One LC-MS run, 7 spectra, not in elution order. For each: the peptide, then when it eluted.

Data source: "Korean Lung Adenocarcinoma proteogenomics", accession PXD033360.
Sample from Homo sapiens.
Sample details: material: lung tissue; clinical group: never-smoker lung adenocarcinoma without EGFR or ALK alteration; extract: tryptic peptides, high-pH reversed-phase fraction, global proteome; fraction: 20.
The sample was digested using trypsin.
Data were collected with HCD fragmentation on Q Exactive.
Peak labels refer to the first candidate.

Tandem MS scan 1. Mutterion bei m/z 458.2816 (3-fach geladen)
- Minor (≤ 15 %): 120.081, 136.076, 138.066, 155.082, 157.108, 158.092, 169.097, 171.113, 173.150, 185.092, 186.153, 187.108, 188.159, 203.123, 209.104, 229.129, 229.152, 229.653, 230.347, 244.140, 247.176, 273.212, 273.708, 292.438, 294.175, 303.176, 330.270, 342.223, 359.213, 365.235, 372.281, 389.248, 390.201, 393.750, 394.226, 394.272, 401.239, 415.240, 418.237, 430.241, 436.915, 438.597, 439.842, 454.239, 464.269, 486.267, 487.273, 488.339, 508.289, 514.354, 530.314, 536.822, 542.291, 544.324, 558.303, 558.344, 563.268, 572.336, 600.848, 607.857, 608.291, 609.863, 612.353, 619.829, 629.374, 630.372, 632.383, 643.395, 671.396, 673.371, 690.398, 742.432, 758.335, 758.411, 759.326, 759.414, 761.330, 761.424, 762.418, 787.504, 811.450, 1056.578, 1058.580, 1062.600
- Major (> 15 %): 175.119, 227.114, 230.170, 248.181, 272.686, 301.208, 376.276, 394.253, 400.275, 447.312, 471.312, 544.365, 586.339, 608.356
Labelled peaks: 169.097 -> int. PA; 171.113 -> int. VA; 230.170 -> intact tag; 244.140 -> int. SR; 272.686 -> y3²⁺; 273.212 -> a1; 301.208 -> b1; 342.223 -> y4-NH3²⁺; 372.281 -> a2; 376.276 -> y1; 394.253 -> y5²⁺; 400.275 -> b2; 415.240 -> b6²⁺; 447.312 -> y2; 471.312 -> b3; 536.822 -> y8²⁺; 544.365 -> y3; 558.344 -> a4; 586.339 -> b4; 673.371 -> b5; 787.504 -> y5
Shortlist: {"[+229.1629]-AVAN[+0.9840]SRPAK[+229.1629]": "almost certain"}
RT: 80.3 min

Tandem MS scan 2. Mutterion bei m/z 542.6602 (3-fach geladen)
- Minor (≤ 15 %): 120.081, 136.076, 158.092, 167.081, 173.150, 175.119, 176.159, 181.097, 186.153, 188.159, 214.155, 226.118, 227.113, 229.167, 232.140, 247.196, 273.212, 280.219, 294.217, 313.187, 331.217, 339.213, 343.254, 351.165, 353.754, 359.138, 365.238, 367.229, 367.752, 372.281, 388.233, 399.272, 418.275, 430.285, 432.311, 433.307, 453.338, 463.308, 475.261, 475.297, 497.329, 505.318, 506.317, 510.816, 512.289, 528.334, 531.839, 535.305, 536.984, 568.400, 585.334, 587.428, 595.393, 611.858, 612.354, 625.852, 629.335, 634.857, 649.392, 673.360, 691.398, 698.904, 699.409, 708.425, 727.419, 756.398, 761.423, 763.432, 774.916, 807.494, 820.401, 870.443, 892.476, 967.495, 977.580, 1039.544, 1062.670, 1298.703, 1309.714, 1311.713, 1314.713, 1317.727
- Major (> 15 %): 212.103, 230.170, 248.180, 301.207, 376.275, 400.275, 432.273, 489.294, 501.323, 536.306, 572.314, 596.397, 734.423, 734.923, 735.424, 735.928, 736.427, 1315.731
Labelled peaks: 120.081 -> immonium F; 230.170 -> intact tag; 294.217 -> b1²⁺; 367.752 -> b2²⁺; 376.275 -> y1; 432.273 -> b3²⁺; 489.294 -> b4²⁺; 536.306 -> y2; 536.984 -> precursor-NH3³⁺; 587.428 -> b1; 625.852 -> b6²⁺; 649.392 -> y3; 763.432 -> y4; 892.476 -> y5; 977.580 -> b4; 1039.544 -> y6
Shortlist: {"[+229.1629]-K[+229.1629]FENLC[+57.0215]K[+229.1629]": "almost certain"}
RT: 115.0 min

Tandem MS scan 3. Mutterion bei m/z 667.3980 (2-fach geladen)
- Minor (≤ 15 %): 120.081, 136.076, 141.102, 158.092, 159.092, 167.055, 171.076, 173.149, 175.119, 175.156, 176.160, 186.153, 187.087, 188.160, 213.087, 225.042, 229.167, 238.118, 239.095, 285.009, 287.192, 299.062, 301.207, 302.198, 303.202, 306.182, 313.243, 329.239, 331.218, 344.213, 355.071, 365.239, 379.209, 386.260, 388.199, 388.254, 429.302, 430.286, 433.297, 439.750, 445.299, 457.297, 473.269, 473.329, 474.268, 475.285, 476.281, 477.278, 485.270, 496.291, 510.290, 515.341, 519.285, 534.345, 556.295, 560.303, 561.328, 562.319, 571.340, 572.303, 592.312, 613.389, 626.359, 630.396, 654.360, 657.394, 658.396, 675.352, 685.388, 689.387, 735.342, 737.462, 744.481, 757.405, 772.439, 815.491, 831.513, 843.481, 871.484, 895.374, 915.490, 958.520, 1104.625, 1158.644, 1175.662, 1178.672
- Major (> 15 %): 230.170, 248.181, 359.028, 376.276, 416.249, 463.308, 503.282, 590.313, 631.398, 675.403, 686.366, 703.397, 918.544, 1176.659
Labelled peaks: 159.092 -> immonium W; 230.170 -> intact tag; 376.276 -> y1; 388.254 -> a1; 416.249 -> b1; 445.299 -> y2-H2O; 463.308 -> y2; 475.285 -> a2; 485.270 -> b2-H2O; 503.282 -> b2; 534.345 -> y3; 562.319 -> a3; 572.303 -> b3-H2O; 590.313 -> b3; 613.389 -> y4-H2O; 631.398 -> y4; 658.396 -> precursor-H2O²⁺; 675.403 -> a4; 685.388 -> b4-H2O; 703.397 -> b4; 744.481 -> y5; 831.513 -> y6; 871.484 -> b6; 918.544 -> y7; 958.520 -> b7
Shortlist: {"[+229.1629]-WSSIPASK[+229.1629]": "almost certain"}
RT: 132.6 min

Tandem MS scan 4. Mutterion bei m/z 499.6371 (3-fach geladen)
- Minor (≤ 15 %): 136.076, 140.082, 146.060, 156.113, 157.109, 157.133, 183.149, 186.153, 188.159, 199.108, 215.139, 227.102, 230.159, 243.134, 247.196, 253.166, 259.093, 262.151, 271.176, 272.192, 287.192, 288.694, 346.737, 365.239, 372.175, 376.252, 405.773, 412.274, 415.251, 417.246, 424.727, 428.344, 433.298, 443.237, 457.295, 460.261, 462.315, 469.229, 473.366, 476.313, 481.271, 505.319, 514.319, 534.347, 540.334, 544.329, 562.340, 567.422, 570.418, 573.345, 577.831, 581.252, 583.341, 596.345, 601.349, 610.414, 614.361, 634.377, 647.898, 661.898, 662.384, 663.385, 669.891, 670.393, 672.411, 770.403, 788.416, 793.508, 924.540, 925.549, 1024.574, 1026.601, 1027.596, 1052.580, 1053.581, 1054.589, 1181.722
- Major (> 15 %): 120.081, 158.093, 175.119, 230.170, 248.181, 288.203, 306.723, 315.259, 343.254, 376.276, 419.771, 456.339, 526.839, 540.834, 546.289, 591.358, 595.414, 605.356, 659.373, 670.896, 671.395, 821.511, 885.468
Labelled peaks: 157.109 -> y1-H2O; 158.093 -> y1-NH3; 175.119 -> y1; 199.108 -> int. PE-CO; 215.139 -> int. EL-CO; 227.102 -> int. PE; 230.170 -> intact tag; 243.134 -> int. EL; 259.093 -> int. EE; 271.176 -> y2-NH3; 288.203 -> y2; 306.723 -> b3²⁺; 315.259 -> a1; 343.254 -> b1; 346.737 -> b4-NH3²⁺; 372.175 -> int. ELE; 417.246 -> y3; 419.771 -> b5²⁺; 428.344 -> a2; 443.237 -> y7²⁺; 456.339 -> b2; 469.229 -> int. PELE; 476.313 -> b6²⁺; 540.834 -> b7²⁺; 546.289 -> y4; 577.831 -> y9²⁺; 595.414 -> b3-NH3; 596.345 -> b8-H2O²⁺; 605.356 -> b8²⁺; 659.373 -> y5; 661.898 -> b9²⁺; 770.403 -> y6-H2O; 788.416 -> y6; 821.511 -> b5-NH3; 885.468 -> y7
Shortlist: {"[+229.1629]-LLRPELEELR": "almost certain"}
RT: 138.9 min

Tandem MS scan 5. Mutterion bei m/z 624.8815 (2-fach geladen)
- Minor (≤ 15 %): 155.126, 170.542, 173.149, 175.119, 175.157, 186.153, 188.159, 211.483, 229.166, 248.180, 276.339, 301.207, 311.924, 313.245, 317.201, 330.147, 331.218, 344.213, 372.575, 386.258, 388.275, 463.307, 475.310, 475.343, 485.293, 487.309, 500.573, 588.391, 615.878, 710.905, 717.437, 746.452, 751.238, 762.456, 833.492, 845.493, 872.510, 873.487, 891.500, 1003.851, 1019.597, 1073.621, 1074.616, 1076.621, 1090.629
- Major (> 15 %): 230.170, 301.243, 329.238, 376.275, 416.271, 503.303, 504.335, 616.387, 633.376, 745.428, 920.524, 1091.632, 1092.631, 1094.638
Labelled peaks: 230.170 -> intact tag; 301.243 -> a1; 329.238 -> b1; 376.275 -> y1; 388.275 -> a2; 416.271 -> b2; 475.310 -> a3; 485.293 -> b3-H2O; 487.309 -> y2-NH3; 503.303 -> b3; 504.335 -> y2; 588.391 -> a4; 615.878 -> precursor-H2O²⁺; 616.387 -> b4; 633.376 -> y3; 717.437 -> a5; 745.428 -> b5; 833.492 -> y5; 845.493 -> a6; 873.487 -> b6; 920.524 -> y6
Shortlist: {"[+229.1629]-VSSIEQK[+229.1629]": "almost certain"}
RT: 108.1 min

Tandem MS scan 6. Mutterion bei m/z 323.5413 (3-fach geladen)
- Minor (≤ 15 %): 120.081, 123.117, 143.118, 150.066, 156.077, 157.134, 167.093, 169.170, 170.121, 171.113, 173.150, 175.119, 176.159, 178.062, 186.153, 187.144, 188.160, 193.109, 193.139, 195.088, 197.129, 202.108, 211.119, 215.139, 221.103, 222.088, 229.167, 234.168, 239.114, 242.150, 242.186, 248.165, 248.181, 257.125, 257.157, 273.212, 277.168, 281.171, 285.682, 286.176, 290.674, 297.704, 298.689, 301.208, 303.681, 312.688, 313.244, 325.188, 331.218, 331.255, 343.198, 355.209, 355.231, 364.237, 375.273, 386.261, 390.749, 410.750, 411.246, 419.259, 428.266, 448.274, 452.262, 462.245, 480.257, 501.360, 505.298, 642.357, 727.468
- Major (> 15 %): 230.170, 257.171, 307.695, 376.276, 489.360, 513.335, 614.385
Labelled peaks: 143.118 -> a2; 171.113 -> b2; 187.144 -> int. LT-CO; 197.129 -> int. LT-H2O; 211.119 -> int. TH-CO; 215.139 -> int. LT; 221.103 -> int. TH-H2O; 230.170 -> intact tag; 239.114 -> int. TH; 242.150 -> b3; 257.171 -> y2²⁺; 286.176 -> int. ALT; 298.689 -> y3-H2O²⁺; 307.695 -> y3²⁺; 343.198 -> int. GALT; 355.231 -> b4; 364.237 -> y4²⁺; 376.276 -> y1; 390.749 -> y5-H2O²⁺; 419.259 -> y6-H2O²⁺; 428.266 -> y6²⁺; 513.335 -> y2; 614.385 -> y3; 727.468 -> y4
Shortlist: {"IGALTHK[+229.1629]": "almost certain"}
RT: 78.8 min

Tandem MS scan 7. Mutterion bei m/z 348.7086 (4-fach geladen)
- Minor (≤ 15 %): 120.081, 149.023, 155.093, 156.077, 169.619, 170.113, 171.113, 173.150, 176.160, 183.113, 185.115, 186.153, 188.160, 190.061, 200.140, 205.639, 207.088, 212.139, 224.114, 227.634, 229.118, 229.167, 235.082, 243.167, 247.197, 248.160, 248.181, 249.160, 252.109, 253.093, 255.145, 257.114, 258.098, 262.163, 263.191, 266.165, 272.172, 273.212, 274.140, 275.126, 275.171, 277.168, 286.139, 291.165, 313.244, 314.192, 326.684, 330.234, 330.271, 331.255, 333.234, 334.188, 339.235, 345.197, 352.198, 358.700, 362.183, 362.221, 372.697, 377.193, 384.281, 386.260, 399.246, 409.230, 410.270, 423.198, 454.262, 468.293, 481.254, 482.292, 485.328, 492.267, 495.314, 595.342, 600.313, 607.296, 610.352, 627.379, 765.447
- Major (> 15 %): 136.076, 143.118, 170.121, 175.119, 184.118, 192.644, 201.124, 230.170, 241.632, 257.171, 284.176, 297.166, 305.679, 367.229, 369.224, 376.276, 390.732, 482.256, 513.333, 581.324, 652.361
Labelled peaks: 184.118 -> b1²⁺; 230.170 -> intact tag; 241.632 -> b2²⁺; 257.171 -> y2²⁺; 286.139 -> int. DIG; 305.679 -> y3-NH3²⁺; 314.192 -> y3²⁺; 326.684 -> b4²⁺; 339.235 -> a1; 362.221 -> y4-NH3²⁺; 367.229 -> b1; 376.276 -> y1; 390.732 -> y5-NH3²⁺; 399.246 -> y5²⁺; 454.262 -> a2; 482.256 -> b2; 513.333 -> y2; 595.342 -> b3; 610.352 -> y3-NH3; 627.379 -> y3; 652.361 -> b4; 765.447 -> b5
Shortlist: {"[+229.1629]-HDIGLNHK[+229.1629]": "almost certain"}
RT: 84.3 min